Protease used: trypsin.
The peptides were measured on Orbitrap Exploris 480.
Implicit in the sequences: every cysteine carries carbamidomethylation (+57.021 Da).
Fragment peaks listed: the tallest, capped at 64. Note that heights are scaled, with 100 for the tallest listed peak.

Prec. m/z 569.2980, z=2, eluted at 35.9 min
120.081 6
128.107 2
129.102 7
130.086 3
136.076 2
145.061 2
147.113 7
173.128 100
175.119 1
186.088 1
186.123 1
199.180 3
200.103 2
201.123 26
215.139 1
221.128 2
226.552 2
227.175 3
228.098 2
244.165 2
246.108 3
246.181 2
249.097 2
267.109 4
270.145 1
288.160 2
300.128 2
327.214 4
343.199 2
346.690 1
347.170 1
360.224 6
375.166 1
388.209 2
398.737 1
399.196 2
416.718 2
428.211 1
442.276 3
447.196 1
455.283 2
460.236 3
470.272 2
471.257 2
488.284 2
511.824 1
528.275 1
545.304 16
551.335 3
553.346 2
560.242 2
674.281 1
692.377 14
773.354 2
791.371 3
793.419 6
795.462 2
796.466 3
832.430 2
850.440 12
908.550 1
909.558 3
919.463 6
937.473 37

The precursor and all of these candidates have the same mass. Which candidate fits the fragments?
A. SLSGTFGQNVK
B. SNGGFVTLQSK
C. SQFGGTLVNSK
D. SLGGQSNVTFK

Result: A, SLSGTFGQNVK. b and y ions matched in the spectrum: 11 for A, 1 for B, 1 for C and 3 for D.

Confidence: 99%
Peak identities:
- Imm-F, 120.081
- y1-H2O+, 129.102
- y1-NH3+, 130.086
- int SG, 145.061
- y1+, 147.113
- a2+, 173.128
- int GQ, 186.088
- b2+, 201.123
- int SGT-H2O, 228.098
- int SGT, 246.108
- y2+, 246.181
- b3-H2O+, 270.145
- int GQN, 300.128
- y3-NH3+, 343.199
- y6++, 346.690
- y3+, 360.224
- y7-H2O++, 388.209
- int GQNV, 399.196
- y8-H2O++, 416.718
- b5-H2O+, 428.211
- int FGQN, 447.196
- y9-H2O++, 460.236
- y4-H2O+, 470.272
- y4-NH3+, 471.257
- y4+, 488.284
- y5-NH3+, 528.275
- y5+, 545.304
- y6+, 692.377
- y7+, 793.419
- y8-H2O+, 832.430
- y8+, 850.440
- y9-H2O+, 919.463
- y9+, 937.473